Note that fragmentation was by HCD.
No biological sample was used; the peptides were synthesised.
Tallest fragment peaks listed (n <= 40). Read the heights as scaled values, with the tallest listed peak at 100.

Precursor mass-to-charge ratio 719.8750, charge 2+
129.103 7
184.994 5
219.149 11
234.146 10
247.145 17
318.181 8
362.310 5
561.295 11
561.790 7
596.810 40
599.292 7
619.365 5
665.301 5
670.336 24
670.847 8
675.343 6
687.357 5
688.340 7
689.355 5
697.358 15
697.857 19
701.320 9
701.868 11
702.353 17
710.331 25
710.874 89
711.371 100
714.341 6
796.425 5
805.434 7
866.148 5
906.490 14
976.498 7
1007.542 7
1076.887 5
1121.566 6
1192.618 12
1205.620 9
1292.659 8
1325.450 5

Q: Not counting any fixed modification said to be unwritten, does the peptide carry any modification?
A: No, none to report.

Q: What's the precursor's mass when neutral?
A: Computed: 1437.735 Da. Method: (m/z − 1.00728) × 2.

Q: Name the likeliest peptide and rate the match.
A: VFANTTWRAGTSK [99%]

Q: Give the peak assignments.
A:
234.146: y2 +SK
805.434: y7
906.490: y8 +T
1007.542: y9 +T
1121.566: y10 +N
561.295: y10^2
1192.618: y11 +A
596.810: y11^2
670.336: y12^2 +F
247.145: b2 +VF
318.181: b3 +A
976.498: b8
1205.620: b11 +AGT
1292.659: b12 +S
129.103: y1-H2O
219.149: a2
710.874: precursor-H2O^2
711.371: precursor-NH3^2

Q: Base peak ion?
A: You are looking at precursor-NH3^2 at m/z 711.371, which corresponds to the whole peptide after loss of ammonia.

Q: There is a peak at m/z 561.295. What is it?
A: Ion y10^2 is the peak at m/z 561.295: the last 10 residues (NTTWRAGTSK), charge 2+.

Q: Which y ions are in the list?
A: y2, y7, y8, y9, y10, y11 and y12.